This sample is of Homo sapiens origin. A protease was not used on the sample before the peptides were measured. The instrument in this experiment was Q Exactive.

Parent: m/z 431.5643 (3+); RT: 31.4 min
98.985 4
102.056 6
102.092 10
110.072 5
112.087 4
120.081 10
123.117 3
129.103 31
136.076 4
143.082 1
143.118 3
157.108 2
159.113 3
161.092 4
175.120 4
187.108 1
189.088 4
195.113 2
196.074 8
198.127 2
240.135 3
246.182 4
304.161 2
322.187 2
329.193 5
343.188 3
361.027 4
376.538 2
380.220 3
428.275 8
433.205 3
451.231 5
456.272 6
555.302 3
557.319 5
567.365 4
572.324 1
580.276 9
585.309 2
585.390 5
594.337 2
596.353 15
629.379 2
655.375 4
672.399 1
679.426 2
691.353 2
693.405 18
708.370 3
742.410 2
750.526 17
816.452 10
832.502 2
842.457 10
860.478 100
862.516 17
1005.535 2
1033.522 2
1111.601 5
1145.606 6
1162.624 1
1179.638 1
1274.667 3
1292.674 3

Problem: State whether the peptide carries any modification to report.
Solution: None to report.

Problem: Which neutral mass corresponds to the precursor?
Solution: Result 1291.671 Da; calc: (m/z − 1.00728) × 3.

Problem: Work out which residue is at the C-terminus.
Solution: Phenylalanine, symbol F.

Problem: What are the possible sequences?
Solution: {"RWLEKEERF": "99%"}

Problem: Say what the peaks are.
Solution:
mz,ion
322.187,y_2
451.231,y_3
580.276,y_4
708.370,y_5
343.188,b_2
456.272,b_3
585.309,b_4
842.457,b_6
555.302,b_8-H2O²⁺
428.275,a_3
557.319,a_4
1292.674,precursor
102.056,immonium E
112.087,immonium R-NH3
120.081,immonium F

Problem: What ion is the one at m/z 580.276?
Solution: That's y_4 at m/z 580.276, in other words the last 4 residues (EERF), charge 1+.

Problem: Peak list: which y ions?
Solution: y2, y3, y4 and y5.

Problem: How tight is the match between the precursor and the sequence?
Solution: We calculate m/z 431.5630, so the error is +2.9 ppm.

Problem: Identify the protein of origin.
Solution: Focal adhesion kinase 1 (PTK2, Q05397), residues 824 to 832.